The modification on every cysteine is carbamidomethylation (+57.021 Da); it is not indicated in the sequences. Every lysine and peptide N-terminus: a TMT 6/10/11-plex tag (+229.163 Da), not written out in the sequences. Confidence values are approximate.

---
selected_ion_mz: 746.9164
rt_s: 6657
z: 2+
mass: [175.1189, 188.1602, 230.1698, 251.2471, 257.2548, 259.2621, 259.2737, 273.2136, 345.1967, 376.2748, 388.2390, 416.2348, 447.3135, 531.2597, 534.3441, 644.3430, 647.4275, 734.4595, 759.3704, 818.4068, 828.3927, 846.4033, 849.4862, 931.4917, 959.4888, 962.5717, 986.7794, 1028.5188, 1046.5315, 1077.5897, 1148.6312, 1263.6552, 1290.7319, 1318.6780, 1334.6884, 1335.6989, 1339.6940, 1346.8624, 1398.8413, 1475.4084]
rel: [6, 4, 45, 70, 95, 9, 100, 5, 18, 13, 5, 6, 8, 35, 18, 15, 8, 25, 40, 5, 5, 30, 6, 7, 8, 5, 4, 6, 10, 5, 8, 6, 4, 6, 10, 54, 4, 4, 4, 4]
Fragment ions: 376.2748 (y1 +K); 447.3135 (y2 +A); 534.3441 (y3 +S); 647.4275 (y4 +L); 734.4595 (y5 +S); 849.4862 (y6 +D); 962.5717 (y7 +L); 1077.5897 (y8 +D); 1148.6312 (y9 +A); 345.1967 (b1 +D); 416.2348 (b2 +A); 531.2597 (b3 +D); 644.3430 (b4 +L); 759.3704 (b5 +D); 846.4033 (b6 +S); 959.4888 (b7 +L); 828.3927 (b6-H2O); 388.2390 (a2); 818.4068 (a6); 931.4917 (a7); 230.1698 (intact tag)
Sequences that fit:
* DADLDSLSAK [confident, 99%]
Mods: only the fixed ones | Formula: C58[13C]8H111N13[15N]2O23 | Mass error: -0.3 ppm | Share of listed intensity explained: 44% | Backbone bonds with an ion: 9 of 9 | Source protein: Upstream activation factor subunit UAF30 (MGAL_10B078245, A0A8B6DH22) | Position in protein: 18-27 | Measured neutral mass: 1491.818 Da | Order taken from the database: none

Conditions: The sample originates from Mytilus galloprovincialis. The sample: run type: fraction series; material: gills; mixed conditions: control, solvent control (acetone) and TDCPP 10 µg/L at 7 and 28 days; extract: high pH reversed-phase peptide fraction; fraction: fraction 3. Digestion enzyme: trypsin. Measurements were performed with LTQ Orbitrap Elite as the instrument.